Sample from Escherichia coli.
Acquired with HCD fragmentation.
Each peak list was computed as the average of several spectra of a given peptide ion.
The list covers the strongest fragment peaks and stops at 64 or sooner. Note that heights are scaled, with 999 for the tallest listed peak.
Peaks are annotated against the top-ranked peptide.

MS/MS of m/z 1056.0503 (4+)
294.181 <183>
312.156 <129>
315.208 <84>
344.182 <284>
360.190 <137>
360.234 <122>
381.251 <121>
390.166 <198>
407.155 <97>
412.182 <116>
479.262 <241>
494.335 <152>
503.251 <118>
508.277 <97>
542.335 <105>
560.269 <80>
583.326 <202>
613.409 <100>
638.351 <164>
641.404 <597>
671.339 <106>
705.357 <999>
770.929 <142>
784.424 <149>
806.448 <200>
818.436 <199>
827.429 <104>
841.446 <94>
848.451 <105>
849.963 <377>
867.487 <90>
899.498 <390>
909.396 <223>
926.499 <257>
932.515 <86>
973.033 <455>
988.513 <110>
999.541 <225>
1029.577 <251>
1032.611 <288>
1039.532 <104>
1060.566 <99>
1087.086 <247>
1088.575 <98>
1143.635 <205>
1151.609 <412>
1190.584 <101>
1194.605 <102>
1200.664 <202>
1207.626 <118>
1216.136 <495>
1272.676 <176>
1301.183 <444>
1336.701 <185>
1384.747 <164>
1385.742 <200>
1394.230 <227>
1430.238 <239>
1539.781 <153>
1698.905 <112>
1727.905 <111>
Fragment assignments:
| m/z | ion |
|---|---|
| 705.357 | y6+ |
| 641.404 | b6+ |
| 1216.136 | y21++ |
| 973.033 | y17++ |
| 1301.183 | y23++ |
| 1151.609 | y20++ |
| 899.498 | y16++ |
| 849.963 | y15++ |
| 344.182 | y6-H2O++ |
| 1029.577 | y18++ |
| 1087.086 | y19++ |
| 479.262 | y4+ |
| 1394.230 | y25++ |
| 1143.635 | b10+ |
| 1200.664 | b11+ |
| 1385.742 | y12+ iso1 |
| 806.448 | y14++ |
| 818.436 | y7+ |
| 390.166 | int(PEY) |
| 1336.701 | y24++ |
| 294.181 | y2+ |
| 1272.676 | y22++ |
| 1384.747 | y12+ |
| 1539.781 | y28++ |
| 770.929 | y13++ |
| 360.234 | b3+ |
| 1207.626 | y21-NH3++ |
| 503.251 | int(PEYI) |
| 412.182 | int(PEGQ) |
| 1698.905 | y15+ |
| 671.339 | int(PLAPEY) |
| 613.409 | a6+ |
| 1060.566 | y9+ |
| 508.277 | int(PLAPE) |
| 407.155 | int(GYAD) |
| 841.446 | y15-NH3++ |
| 560.269 | int(PEYIG) |
Putative peptide: VLFPLAPEYIGYADAGLEEDLFVSARPNIELLPEGQFK, near certain, 99%
Modifications: none
Chemical formula: C198H298N44O58
Theoretical neutral mass: 4220.1722 Da
Share of listed intensity explained: 72%
Source protein: Valine--pyruvate aminotransferase (avtA, P09053)
Residues the ladder does not order: V1-F3, P4-A6, P7-I10, Y12-A13, P27-I29, E30-L31, P33-E34, G35-Q36, F37-K38